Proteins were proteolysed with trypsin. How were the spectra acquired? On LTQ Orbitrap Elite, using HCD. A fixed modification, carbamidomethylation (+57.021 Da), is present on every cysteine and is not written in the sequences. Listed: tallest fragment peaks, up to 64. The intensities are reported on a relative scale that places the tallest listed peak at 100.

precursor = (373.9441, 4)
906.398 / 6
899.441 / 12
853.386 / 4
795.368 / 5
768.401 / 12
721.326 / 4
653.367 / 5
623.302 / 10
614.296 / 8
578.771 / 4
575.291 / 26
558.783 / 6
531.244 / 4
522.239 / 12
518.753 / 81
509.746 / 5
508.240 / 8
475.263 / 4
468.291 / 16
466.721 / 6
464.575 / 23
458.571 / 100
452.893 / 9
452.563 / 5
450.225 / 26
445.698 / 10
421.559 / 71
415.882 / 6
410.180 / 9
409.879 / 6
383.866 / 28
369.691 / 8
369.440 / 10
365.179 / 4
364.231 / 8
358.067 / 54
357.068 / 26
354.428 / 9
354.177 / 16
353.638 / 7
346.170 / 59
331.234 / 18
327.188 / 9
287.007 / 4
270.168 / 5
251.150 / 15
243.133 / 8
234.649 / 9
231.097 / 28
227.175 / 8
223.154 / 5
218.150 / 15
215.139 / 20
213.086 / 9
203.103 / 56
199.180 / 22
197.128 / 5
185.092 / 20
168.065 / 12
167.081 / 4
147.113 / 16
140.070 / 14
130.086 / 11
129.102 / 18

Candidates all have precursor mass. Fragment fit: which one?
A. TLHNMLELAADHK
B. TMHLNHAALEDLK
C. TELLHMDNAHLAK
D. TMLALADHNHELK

Selected: C, TELLHMDNAHLAK.

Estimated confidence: 0.99
Peaks accounted for: 518.753 = y9^2+; 421.559 = y11^3+; 346.170 = y9^3+; 203.103 = a2; 383.866 = y10^3+; 231.097 = b2; 575.291 = y10^2+; 450.225 = y8^2+; 464.575 = y12^3+; 199.180 = int LL-CO; 215.139 = int EL-CO; 331.234 = y3; 129.102 = y1-H2O; 354.177 = b6-H2O^2+; 147.113 = y1; 468.291 = y4; 251.150 = int LH; 218.150 = y2; 768.401 = y7; 899.441 = y8; 130.086 = y1-NH3; 369.440 = p-H2O^4+; 234.649 = y4^2+; 327.188 = y6^2+; 213.086 = b2-H2O; 243.133 = int EL; 369.691 = p-NH3^4+; 227.175 = int LL; 364.231 = int LLH; 653.367 = y6; 509.746 = y9-H2O^2+; 223.154 = int LH-CO; 270.168 = y5^2+